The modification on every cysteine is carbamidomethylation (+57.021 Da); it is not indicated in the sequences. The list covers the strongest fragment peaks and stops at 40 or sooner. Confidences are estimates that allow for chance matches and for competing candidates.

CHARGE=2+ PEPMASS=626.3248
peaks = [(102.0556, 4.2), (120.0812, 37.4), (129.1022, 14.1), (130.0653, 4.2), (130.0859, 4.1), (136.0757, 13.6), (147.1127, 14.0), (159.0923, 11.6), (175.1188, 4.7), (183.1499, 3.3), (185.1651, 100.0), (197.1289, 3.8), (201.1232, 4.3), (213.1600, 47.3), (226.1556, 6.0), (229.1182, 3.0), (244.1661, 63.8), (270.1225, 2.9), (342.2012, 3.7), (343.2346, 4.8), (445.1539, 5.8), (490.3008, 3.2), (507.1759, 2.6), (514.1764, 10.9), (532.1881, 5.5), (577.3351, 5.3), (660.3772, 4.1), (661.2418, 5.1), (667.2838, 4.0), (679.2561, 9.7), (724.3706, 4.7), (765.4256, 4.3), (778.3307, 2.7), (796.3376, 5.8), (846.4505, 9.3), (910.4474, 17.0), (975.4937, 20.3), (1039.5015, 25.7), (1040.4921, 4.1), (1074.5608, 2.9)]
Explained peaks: 147.1127 [y1+ +K], 244.1661 [y2+ +P], 343.2346 [y3+ +V], 490.3008 [y4+ +F], 577.3351 [y5+ +S], 724.3706 [y6+ +M[+15.9949]], 910.4474 [y7+ +W], 1039.5015 [y8+ +E], 213.1600 [b2+ +IV], 342.2012 [b3+ +E], 129.1022 [y1-H2O+], 130.0859 [y1-NH3+], 226.1556 [y2-H2O+], 660.3772 [y6-CH4SO+], 846.4505 [y7-CH4SO+], 975.4937 [y8-CH4SO+], 1074.5608 [y9-CH4SO+], 185.1651 [a2+], 197.1289 [internal VP], 201.1232 [internal VE-CO], 229.1182 [internal VE], 102.0556 [imm E], 120.0812 [imm F], 159.0923 [imm W]
Suggested sequence: IVEWM[+15.9949]SFVPK
Reliability: 0.99
Theoretical neutral mass: 1250.6369 Da | Bonds covered: 8 of 9 | Observed mass: 1250.635 Da | Residues the ladder does not order: I1-V2

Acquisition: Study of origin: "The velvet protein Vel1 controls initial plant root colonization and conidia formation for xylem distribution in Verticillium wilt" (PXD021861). Species sampled: Verticillium dahliae JR2. Recorded for this sample: strain: JR2; material: mycelium; medium: potato dextrose medium; time: 72 h growth; extract: GFP-Trap affinity pull-down. The protease here was trypsin. Data acquired on Q Exactive HF. The software merged each recognised isotope cluster into one peak at charge 1.